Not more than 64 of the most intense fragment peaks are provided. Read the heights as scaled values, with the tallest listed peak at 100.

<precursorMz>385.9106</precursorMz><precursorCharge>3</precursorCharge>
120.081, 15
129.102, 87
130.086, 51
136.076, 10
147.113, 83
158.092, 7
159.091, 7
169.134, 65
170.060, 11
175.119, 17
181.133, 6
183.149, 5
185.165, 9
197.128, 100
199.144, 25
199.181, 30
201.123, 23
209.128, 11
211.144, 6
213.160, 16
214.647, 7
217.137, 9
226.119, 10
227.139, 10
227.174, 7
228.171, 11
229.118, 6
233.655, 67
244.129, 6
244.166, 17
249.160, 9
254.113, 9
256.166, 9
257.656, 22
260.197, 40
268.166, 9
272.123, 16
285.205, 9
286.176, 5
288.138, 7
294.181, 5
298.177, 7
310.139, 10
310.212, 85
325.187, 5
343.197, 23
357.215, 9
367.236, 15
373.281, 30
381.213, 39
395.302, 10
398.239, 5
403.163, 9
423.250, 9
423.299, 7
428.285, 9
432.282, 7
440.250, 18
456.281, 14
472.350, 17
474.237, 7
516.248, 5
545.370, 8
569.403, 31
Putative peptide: VKDIMPVLIK
Match confidence: very strong, 99%
Modifications: none
Formula: C54H98N12O13S
Theoretical neutral mass: 1154.7097 Da
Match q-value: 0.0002
Organism: Treponema denticola
Observed mass: 1154.710 Da
Identified fragments: y1-H2O+ = 129.102 | internal PVL = 310.212 | y1+ = 147.113 | y1-NH3+ = 130.086 | y2+ = 260.197 | y5+ = 569.403 | y3+ = 373.281 | b3+ = 343.197 | b8-NH3++ = 440.250 | y4+ = 472.350 | b4+ = 456.281 | b2+ = 228.171 | a4+ = 428.285 | y5++ = 285.205 | internal KDI = 357.215 | internal PVLI = 423.299 | b2-NH3+ = 211.144 | b3-H2O+ = 325.187

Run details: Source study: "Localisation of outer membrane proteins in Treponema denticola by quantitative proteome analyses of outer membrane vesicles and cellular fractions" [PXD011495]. Taxon: Treponema denticola ATCC 35405. Experimental condition: strain: ATCC 35405. Proteins were digested with trypsin. Run on Q Exactive.